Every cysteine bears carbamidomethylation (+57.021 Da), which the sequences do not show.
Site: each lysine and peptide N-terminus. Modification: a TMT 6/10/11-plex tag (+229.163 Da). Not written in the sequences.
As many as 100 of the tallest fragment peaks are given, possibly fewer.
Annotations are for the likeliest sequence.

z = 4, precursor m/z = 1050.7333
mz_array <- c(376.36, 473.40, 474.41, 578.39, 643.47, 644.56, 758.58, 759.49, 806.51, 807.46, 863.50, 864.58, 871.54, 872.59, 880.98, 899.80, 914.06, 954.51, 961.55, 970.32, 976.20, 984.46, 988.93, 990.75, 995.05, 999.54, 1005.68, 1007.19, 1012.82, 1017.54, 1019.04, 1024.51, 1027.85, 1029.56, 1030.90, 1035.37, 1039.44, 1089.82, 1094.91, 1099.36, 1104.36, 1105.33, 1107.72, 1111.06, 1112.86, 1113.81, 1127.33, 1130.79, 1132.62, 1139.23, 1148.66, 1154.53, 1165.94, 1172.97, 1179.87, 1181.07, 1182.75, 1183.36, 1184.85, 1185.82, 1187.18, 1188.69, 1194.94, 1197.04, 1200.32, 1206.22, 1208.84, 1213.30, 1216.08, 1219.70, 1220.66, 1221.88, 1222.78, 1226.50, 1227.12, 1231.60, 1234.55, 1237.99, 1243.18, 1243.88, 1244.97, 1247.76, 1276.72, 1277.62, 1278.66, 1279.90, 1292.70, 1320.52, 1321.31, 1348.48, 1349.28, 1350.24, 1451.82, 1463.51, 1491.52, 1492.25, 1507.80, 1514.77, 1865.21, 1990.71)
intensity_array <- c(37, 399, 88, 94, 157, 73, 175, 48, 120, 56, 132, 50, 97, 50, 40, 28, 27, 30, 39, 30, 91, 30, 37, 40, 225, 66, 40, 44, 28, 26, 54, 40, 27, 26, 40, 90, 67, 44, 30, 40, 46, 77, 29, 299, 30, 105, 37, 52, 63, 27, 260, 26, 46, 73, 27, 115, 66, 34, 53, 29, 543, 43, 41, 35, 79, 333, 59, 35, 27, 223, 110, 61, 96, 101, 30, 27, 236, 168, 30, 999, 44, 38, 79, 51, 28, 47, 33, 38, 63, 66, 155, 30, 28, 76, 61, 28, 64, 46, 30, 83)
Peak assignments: 376.36 -> y1, 473.40 -> y2, 643.47 -> y4, 758.58 -> y5, 871.54 -> y6, 1130.79 -> y9, 1226.50 -> y22²⁺, 578.39 -> b3, 806.51 -> b5, 863.50 -> b6, 1017.54 -> b8, 1219.70 -> b10, 1276.72 -> b11, 999.54 -> b8-H2O, 474.41 -> y2 M+1, 644.56 -> y4 M+1, 759.49 -> y5 M+1, 807.46 -> b5 M+1, 864.58 -> b6 M+1, 872.59 -> y6 M+1, 1220.66 -> b10 M+1, 1277.62 -> b11 M+1
Proposed sequence: SNFPMGPGSDGPMGGMGGM(ox)EPHHMNGSLGSGDIDGLPK
Probability correct: 0.45
Runners-up: SNFPMGPGSDGPMGGM(ox)GGMEPHHMNGSLGSGDIDGLPK (prob. 0.25); SNFPMGPGSDGPMGGMGGMEPHHM(ox)NGSLGSGDIDGLPK (prob. 0.20); SNFPMGPGSDGPM(ox)GGMGGMEPHHMNGSLGSGDIDGLPK (prob. 0.10)
Same sequence; the site is what is uncertain.
Protein: Single-stranded DNA-binding protein 3 (SSBP3, Q9BWW4); Location: 308-345; Observed mass: 4198.904 Da

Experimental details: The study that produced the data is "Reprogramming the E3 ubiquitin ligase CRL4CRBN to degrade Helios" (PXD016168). Taxon: Homo sapiens. Recorded for this sample: run type: fraction series; strain: Jurkat; material: cells; health: T-cell acute lymphoblastic leukemia cell line; time: 4 hours; tmt channels: vehicle (DMSO) x3, ALV1 1 µM, ALV2 1 µM; fraction: 20. Digestion enzyme: trypsin. Instrument = Orbitrap Fusion Lumos; fragmentation = CID. Fragment tolerance: 0.5 m/z.